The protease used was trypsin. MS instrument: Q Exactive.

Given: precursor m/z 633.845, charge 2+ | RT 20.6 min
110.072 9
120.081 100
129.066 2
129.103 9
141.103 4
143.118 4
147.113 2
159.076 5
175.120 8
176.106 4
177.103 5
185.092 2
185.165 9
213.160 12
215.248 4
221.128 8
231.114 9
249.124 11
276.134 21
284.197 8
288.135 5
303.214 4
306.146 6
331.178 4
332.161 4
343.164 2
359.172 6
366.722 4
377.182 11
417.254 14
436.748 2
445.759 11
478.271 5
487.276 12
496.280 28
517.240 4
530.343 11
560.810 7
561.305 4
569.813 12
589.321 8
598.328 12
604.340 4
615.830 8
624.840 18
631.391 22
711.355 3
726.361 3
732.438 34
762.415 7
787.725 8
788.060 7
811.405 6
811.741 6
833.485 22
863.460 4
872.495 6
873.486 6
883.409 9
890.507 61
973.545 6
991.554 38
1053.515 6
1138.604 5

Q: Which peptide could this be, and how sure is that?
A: AGFTGTTTLNRK, 0.99

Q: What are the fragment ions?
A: 120.081 [immonium F] | 129.066 [b2] | 129.103 [y1-H2O] | 147.113 [y1] | 159.076 [int TG] | 221.128 [int FT-CO] | 231.114 [int FT-H2O] | 249.124 [int FT] | 276.134 [b3] | 288.135 [int GFT-H2O] | 303.214 [y2] | 306.146 [int GFT] | 359.172 [b4-H2O] | 366.722 [y6 2+] | 377.182 [b4] | 417.254 [y3] | 436.748 [y8-H2O 2+] | 445.759 [y8 2+] | 487.276 [y9-H2O 2+] | 496.280 [y9 2+] | 517.240 [b6-H2O] | 530.343 [y4] | 560.810 [y10-H2O 2+] | 561.305 [y10-NH3 2+] | 569.813 [y10 2+] | 589.321 [y11-H2O 2+] | 598.328 [y11 2+] | 624.840 [p-H2O 2+] | 631.391 [y5] | 732.438 [y6] | 833.485 [y7] | 872.495 [y8-H2O] | 873.486 [y8-NH3] | 890.507 [y8] | 973.545 [y9-H2O] | 991.554 [y9]

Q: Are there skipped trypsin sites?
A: Number missed: 1, directly after R11.

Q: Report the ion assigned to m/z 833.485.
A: The ion y7 gives the peak at m/z 833.485; it corresponds to the last 7 residues (TTTLNRK), charge 1+.

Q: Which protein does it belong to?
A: Lipid/polyisoprenoid-binding YceI-like domain-containing protein (FRAAL1996, Q0RP88), residues 142 to 153.